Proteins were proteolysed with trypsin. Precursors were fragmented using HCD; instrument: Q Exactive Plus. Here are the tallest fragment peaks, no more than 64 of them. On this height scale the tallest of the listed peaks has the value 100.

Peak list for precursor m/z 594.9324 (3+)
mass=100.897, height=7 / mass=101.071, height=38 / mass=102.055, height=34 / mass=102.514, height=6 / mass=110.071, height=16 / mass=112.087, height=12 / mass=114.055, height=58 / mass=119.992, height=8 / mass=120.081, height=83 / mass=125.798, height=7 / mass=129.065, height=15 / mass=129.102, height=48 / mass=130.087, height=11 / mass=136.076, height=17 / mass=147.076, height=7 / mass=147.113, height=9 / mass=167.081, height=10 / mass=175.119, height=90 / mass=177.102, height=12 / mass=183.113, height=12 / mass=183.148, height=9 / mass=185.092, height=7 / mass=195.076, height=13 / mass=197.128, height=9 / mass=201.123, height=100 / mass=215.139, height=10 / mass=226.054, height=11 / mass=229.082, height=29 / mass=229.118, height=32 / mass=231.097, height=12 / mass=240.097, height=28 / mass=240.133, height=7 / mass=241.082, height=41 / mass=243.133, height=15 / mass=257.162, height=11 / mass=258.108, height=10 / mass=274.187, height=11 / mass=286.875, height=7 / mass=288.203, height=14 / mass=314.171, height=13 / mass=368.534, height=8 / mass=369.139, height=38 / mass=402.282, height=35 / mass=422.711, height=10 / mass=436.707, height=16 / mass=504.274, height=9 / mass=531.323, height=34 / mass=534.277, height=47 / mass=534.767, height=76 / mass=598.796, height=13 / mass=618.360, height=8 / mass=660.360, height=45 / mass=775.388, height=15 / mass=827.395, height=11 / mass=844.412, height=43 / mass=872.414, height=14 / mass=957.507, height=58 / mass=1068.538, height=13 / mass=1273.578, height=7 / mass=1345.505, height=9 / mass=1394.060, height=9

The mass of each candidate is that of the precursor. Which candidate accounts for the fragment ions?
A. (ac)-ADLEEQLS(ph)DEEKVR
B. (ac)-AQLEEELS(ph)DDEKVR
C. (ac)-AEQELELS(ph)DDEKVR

A. b and y ions matched to peaks: 8 for A, 5 for B and 5 for C.

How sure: near certain
Peaks accounted for:
- y(1), 175.119
- y(8)-H3PO4, 957.507
- b(1), 114.055
- y(5), 660.360
- y(7)-H3PO4, 844.412
- Q immonium, 101.071
- y(3), 402.282
- y(4), 531.323
- E immonium, 102.055
- b(2), 229.082
- y(6), 775.388
- a(3), 314.171
- R-NH3 immonium, 112.087
- y(2)-NH3, 257.162
- y(2), 274.187
- y(7)-H3PO4^2+, 422.711